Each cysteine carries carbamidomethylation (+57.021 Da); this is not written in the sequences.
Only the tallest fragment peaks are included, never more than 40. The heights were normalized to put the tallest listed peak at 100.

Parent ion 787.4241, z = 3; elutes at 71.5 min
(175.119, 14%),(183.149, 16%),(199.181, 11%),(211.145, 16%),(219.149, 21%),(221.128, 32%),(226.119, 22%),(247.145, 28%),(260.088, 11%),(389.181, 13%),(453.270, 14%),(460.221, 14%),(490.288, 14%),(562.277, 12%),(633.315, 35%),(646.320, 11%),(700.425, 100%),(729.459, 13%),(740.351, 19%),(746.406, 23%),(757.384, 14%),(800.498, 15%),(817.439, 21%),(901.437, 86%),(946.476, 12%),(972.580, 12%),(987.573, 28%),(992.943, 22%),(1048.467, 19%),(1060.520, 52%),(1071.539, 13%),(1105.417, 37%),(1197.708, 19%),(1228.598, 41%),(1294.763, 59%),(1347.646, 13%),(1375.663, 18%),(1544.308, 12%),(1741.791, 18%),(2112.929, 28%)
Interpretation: VFLPQYACSPPLSTVPILETK 0.90
Mods: only the fixed ones
Calculated mass: 2359.2498 Da
Explained intensity: 32%
Neutral mass: 2359.250 Da
Order taken from the database: V1-F2, L3-S9, P11-L12, S13-V15, P16-I17, L18-K21
Peak identities:
(175.119, 14%) <?>,(183.149, 16%) <?>,(199.181, 11%) <?>,(211.145, 16%) <?>,(219.149, 21%) <a2>,(221.128, 32%) <?>,(226.119, 22%) <?>,(247.145, 28%) <b2>,(260.088, 11%) <?>,(389.181, 13%) <internal-PQY>,(453.270, 14%) <internal-PILE>,(460.221, 14%) <internal-PQYA>,(490.288, 14%) <y4>,(562.277, 12%) <?>,(633.315, 35%) <?>,(646.320, 11%) <?>,(700.425, 100%) <y6>,(729.459, 13%) <?>,(740.351, 19%) <?>,(746.406, 23%) <?>,(757.384, 14%) <?>,(800.498, 15%) <?>,(817.439, 21%) <?>,(901.437, 86%) <?>,(946.476, 12%) <?>,(972.580, 12%) <?>,(987.573, 28%) <y9>,(992.943, 22%) <?>,(1048.467, 19%) <?>,(1060.520, 52%) <?>,(1071.539, 13%) <?>,(1105.417, 37%) <?>,(1197.708, 19%) <y11>,(1228.598, 41%) <?>,(1294.763, 59%) <y12>,(1347.646, 13%) <?>,(1375.663, 18%) <?>,(1544.308, 12%) <?>,(1741.791, 18%) <?>,(2112.929, 28%) <?>

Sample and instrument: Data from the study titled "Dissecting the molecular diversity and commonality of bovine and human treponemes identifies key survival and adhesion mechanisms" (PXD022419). Recorded for this sample: organism: Treponema phagedenis; material: cell pellet. Cleaved with trypsin. Source instrument: Q Exactive.